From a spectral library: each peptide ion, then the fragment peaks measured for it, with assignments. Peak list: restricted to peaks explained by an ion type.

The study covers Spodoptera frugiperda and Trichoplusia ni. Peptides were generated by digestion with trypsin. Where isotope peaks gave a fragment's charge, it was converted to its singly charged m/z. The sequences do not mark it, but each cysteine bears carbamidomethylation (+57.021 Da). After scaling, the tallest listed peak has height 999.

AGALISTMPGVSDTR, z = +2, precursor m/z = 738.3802
175.120 36 y1+
200.103 239 b3+
242.151 41 internal GAL
276.166 211 y2+
285.194 192 a4+
313.188 285 b4+
731.371 735 y7+
862.412 179 y8+
963.460 257 y9+
1050.488 999 y10+
1163.574 405 y11+
Confidence: 0.99